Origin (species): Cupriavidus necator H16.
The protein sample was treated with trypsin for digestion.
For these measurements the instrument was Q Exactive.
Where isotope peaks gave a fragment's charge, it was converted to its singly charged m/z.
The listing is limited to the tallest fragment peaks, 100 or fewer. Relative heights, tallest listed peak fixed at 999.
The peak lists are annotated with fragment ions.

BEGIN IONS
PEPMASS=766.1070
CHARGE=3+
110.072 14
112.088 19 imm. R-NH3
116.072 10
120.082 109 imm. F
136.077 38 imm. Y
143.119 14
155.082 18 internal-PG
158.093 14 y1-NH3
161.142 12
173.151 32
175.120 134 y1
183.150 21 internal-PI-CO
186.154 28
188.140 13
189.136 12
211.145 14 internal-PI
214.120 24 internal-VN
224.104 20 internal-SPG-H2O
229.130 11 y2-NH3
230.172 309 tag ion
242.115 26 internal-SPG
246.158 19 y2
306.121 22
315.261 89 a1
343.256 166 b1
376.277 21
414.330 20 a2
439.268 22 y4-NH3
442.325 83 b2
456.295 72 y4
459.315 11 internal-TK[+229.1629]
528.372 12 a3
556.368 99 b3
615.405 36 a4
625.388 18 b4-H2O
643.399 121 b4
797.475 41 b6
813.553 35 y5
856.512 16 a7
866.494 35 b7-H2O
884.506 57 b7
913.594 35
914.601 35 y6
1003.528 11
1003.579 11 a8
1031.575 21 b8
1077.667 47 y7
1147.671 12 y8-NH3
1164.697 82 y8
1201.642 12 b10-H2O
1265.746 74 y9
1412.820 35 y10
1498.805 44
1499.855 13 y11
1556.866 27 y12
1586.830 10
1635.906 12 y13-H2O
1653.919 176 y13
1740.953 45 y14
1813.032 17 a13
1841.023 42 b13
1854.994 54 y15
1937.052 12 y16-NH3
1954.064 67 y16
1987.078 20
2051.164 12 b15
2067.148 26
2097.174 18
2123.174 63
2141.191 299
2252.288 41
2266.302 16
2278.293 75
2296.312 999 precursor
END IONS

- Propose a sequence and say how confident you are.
  [+229.1629]-LVNSPGSFTSYTK[+229.1629]PIAR
Conf.: confident

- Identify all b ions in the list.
  b1, b2, b3, b4, b6, b7, b8, b13 and b15.

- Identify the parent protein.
  ABC transporter substrate-binding protein (H16_A2642, Q0K8E7), residues 136 to 152.

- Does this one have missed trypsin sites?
  There are none.